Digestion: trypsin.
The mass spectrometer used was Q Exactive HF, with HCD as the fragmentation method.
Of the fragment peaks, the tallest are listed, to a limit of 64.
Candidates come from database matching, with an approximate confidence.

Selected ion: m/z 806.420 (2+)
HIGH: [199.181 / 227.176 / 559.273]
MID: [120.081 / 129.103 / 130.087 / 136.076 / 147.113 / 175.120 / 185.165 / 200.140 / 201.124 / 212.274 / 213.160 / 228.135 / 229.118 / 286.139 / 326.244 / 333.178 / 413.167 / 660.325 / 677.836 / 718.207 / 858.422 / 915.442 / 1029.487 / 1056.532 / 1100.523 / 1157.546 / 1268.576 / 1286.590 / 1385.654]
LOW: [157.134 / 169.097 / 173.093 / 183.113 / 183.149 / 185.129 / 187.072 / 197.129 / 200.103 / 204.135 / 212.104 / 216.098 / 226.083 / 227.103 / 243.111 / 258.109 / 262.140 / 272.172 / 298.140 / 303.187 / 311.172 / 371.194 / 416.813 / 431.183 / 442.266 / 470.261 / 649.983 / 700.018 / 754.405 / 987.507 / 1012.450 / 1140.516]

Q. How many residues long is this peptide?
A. The peptide is 16 residues long.

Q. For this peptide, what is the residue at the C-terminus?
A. It is lysine (K).

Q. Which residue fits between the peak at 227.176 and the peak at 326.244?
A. The residue matching the gap of 99.068 is valine (V), residue mass 99.068.

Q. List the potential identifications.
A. IIVEGANGPTTPEADK (99%)

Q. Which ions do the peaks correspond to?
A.
ion	m/z
y1-H2O	129.10
y1-NH3	130.09
y1	147.11
IV-CO internal	185.17
EG internal	187.07
a2	199.18
VE-CO internal	201.12
IV internal	213.16
PE internal	227.10
b2	227.18
VE internal	229.12
GAN internal	243.11
EGA internal	258.11
y2	262.14
VEG internal	286.14
PEA internal	298.14
b3	326.24
y3	333.18
PEAD internal	413.17
y5	559.27
y6	660.33
b8	754.41
y8	858.42
y9	915.44
y10	1029.49
y11	1100.52
y12-NH3	1140.52
y12	1157.55
y13-H2O	1268.58
y13	1286.59
y14	1385.65

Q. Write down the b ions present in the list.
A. b2, b3 and b8.

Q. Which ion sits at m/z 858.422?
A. It is y8 at m/z 858.422: the last 8 residues (PTTPEADK), charge 1+.

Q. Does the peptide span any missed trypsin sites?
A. Zero.